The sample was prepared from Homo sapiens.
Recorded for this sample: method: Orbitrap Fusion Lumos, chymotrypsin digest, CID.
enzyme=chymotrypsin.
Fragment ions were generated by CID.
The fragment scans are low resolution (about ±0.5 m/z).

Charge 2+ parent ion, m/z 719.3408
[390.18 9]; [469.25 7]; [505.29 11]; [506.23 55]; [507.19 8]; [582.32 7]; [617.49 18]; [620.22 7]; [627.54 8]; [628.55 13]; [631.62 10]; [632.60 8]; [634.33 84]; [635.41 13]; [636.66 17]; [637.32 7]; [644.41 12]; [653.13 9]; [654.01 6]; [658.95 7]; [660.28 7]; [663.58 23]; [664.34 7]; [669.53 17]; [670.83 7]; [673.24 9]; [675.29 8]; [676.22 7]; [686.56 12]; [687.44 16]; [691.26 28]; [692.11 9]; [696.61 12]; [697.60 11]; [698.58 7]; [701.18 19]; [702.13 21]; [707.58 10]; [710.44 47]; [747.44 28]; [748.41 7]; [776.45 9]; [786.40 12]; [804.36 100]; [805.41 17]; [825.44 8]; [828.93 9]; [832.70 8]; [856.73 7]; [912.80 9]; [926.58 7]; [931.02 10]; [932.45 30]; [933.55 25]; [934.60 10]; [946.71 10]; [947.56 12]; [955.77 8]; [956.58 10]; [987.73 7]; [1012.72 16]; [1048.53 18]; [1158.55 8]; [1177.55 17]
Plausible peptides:
- M(+15.99)LEDWIKPENF (confidence 0.99)
Modified residues: oxidation on M1
Calculated mass: 1436.6646 Da
Cleavages seen: 7 of 10
Specificity: one end was not made by the enzyme
Annotated peaks: 390.18 -> b3; 505.29 -> b4; 506.23 -> y4; 507.19 -> y4+i; 634.33 -> y5; 635.41 -> y5+i; 673.24 -> b5-H2O; 691.26 -> b5; 692.11 -> b5+i; 710.44 -> p-H2O²⁺; 747.44 -> y6; 748.41 -> y6+i; 786.40 -> b6-H2O; 804.36 -> b6; 805.41 -> b6+i; 932.45 -> b7; 1048.53 -> y8; 1158.55 -> b9; 1177.55 -> y9